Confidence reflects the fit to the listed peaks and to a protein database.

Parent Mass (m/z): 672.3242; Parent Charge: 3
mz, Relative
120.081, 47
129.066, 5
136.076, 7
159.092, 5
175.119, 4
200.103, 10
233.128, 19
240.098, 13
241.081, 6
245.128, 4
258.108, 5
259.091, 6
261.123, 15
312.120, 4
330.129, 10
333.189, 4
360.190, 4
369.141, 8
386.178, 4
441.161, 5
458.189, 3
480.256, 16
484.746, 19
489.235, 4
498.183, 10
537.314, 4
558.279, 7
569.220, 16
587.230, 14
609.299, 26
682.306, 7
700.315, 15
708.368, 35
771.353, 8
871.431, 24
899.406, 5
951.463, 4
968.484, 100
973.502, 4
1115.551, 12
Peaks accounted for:
- y8, 968.484
- Imm-F, 120.081
- y6, 708.368
- y5, 609.299
- y7, 871.431
- y8++, 484.746
- int. PY-CO, 233.128
- y4, 480.256
- b5-H2O, 569.220
- int. PY, 261.123
- b6, 700.315
- b5, 587.230
- b2-H2O, 240.098
- y9, 1115.551
- int. AQ, 200.103
- int. EEA, 330.129
- b4-H2O, 498.183
- b7, 771.353
- b3-H2O, 369.141
- b6-H2O, 682.306
- Imm-Y, 136.076
- y9++, 558.279
- int. EE, 259.091
- b2-NH3, 241.081
- b8, 899.406
- b2, 258.108
- int. EEA-H2O, 312.120
- y1, 175.119
- y3, 333.189
- int. PYV, 360.190
- y8-NH3, 951.463
- int. FP, 245.128
- int. PYVE, 489.235
- int. QEEA, 458.189
Candidate: EQEEAIAQFPYVEFTGR selected as M+1
Confidence: 90%
Formula: C91H132N22O30
Explained intensity: 95%
From protein: Transmembrane protein 106C (TMEM106C, Q9BVX2)
Taxon: Homo sapiens
Measured neutral mass: 2013.951 Da (M+1 peak)

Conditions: The sample under study is from Homo sapiens. Protein digestion was performed with trypsin. Fragmentation method: HCD.